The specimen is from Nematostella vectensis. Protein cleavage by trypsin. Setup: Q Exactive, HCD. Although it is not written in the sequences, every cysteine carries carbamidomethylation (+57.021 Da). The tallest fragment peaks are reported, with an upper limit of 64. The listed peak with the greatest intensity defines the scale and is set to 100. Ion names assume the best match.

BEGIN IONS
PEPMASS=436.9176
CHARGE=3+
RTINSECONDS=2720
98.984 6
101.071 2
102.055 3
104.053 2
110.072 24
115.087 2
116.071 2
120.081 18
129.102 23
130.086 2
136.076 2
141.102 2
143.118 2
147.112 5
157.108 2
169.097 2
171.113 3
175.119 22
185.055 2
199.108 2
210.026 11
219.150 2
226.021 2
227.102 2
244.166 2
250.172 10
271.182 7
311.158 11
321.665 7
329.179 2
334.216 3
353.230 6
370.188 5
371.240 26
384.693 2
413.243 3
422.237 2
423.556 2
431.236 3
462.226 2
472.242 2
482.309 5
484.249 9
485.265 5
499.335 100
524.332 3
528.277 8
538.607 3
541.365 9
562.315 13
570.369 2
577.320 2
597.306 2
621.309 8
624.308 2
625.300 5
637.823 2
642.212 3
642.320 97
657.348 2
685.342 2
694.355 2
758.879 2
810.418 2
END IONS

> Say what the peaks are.
102.055 a1 | 129.102 y1-H2O | 130.086 y1-NH3 | 141.102 internal-PA-CO | 147.112 y1 | 169.097 internal-PA | 250.172 y4++ | 321.665 b5++ | 334.216 y6++ | 353.230 internal-PVR | 370.188 b6++ | 371.240 a3 | 431.236 p-NH3+++ | 482.309 y4-NH3 | 499.335 y4 | 528.277 b4 | 570.369 y5 | 624.308 b5-H2O | 625.300 b5-NH3 | 642.320 b5 | 810.418 b7

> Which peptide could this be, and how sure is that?
ERLENPAPVRK (very high)

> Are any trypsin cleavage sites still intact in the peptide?
Yes, 2: after R2 and R10.

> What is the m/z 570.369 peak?
The identity of the m/z 570.369 peak is y5: the last 5 residues (APVRK), charge 1+.

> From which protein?
60S ribosomal protein L3 (NEMVEDRAFT_v1g237519, A7SU78), residues 200 to 210.

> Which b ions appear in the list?
b4, b5, b6 and b7.